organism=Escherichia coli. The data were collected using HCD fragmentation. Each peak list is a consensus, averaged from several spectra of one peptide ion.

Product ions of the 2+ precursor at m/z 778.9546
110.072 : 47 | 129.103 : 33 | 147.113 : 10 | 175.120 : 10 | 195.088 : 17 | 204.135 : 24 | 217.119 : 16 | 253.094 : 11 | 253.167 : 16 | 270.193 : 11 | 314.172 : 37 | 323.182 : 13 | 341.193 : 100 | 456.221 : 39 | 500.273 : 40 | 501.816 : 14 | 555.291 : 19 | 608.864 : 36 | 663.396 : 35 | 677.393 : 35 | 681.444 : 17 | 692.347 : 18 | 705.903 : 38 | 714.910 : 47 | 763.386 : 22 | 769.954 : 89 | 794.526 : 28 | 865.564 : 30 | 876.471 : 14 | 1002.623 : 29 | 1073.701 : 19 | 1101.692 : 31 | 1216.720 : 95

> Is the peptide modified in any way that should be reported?
Modifications to report: none.

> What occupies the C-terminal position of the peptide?
That is lysine (K).

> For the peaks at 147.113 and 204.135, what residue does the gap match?
The step is 57.022; glycine (G) has residue mass 57.021 and matches it.

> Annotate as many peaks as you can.
147.113 y1 +K; 204.135 y2 +G; 341.193 y3 +H; 456.221 y4 +D; 555.291 y5 +V; 692.347 y6 +H; 763.386 y7 +A; 876.471 y8 +I; 270.193 b2 +LR; 681.444 b6; 794.526 b7 +I; 865.564 b8 +A; 1002.623 b9 +H; 501.816 b9++; 1101.692 b10 +V; 1216.720 b11 +D; 608.864 b11++; 677.393 b12++ +H; 705.903 b13++ +G; 129.103 y1-H2O; 323.182 y3-H2O; 253.167 b2-NH3; 1073.701 a10; 769.954 p-H2O++; 195.088 HG internal; 253.094 DH internal; 110.072 immonium H

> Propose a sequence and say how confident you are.
LRNIAIIAHVDHGK
How sure: 0.99

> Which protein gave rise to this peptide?
Large ribosomal subunit assembly factor BipA (bipA, P0DTT0), residues 5 to 18.

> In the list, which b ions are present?
b2, b6, b7, b8, b9, b10, b11, b12 and b13.

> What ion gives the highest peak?
The peak at m/z 341.193 is assigned to y3, which represents the last 3 residues (HGK), charge 1+.

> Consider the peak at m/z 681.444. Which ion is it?
That peak, m/z 681.444, is b6: the first 6 residues (LRNIAI), charge 1+.